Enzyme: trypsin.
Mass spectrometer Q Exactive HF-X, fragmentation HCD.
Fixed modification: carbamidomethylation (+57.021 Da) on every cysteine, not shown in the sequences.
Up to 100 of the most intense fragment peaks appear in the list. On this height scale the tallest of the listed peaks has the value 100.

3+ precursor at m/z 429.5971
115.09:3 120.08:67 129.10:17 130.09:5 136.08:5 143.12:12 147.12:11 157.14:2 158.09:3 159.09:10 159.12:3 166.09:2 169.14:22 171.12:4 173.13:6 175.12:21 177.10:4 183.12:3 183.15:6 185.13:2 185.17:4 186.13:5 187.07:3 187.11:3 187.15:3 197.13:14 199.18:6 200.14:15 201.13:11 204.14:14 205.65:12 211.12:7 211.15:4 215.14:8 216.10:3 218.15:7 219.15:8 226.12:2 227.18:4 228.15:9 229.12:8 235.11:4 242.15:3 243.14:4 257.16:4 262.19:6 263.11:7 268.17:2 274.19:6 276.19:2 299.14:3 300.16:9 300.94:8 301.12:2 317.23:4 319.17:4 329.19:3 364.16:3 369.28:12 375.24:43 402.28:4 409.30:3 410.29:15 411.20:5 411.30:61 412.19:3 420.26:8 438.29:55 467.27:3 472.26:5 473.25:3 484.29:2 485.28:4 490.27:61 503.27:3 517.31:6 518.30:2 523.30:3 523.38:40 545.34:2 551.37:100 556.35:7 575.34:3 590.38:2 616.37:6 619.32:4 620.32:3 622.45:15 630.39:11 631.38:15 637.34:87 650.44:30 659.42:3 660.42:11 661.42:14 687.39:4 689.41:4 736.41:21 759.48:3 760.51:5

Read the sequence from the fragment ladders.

The precursor, m/z 429.5971 with charge state 3+, has neutral mass 1285.769 Da.

In the y series, reading runs from the C-terminus and begins at water plus a proton (19.018):
y1 175.12: +156.10 = R
y2 274.19: +99.07 = V
y3 375.24: +101.05 = T
y4 490.27: +115.03 = D
y5 637.34: +147.07 = F
y6 736.41: +99.07 = V
From: last y ion; to: whole peptide (MH+); difference: 550.37 = residues not identified by this step

Take a proton (1.007) as the start and read the b series from the N-terminus:
b2 228.15: +227.14 = a gap that could be A + R, or L/I + N, or Q + V
b4 438.29: +210.14 = a gap that could be L/I + P
b5 551.37: +113.08 = L/I
b6 650.44: +99.07 = V

Reading, N- to C-terminus: [227.14 Da][210.14 Da]LVFDTVR (unresolved stretches are given as masses). Any L could be I.

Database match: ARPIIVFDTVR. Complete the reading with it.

Gap 227.14 -> AR (227.138)
Gap 210.14 -> PI (210.137)
Total: 1285.751 Da calculated, 1285.769 Da from the precursor.

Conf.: very high
Fragment ions: y1 = 175.12; y2 = 274.19; y3 = 375.24; y4 = 490.27; y5 = 637.34; y5++ = 319.17; y6 = 736.41; b2 = 228.15; b4 = 438.29; b5 = 551.37; b5++ = 276.19; b6 = 650.44; y1-NH3 = 158.09; y2-NH3 = 257.16; y4-H2O = 472.26; y5-H2O = 619.32; y5-NH3 = 620.32; b2-NH3 = 211.12; a4 = 410.29; a5 = 523.38; a6 = 622.45; int TV-CO = 173.13; int TV-H2O = 183.12; int PI-CO = 183.15; int II-CO = 199.18; int TV = 201.13; int PI = 211.15; int II = 227.18; int FD-CO = 235.11; int FD = 263.11; int FDT = 364.16; immonium F = 120.08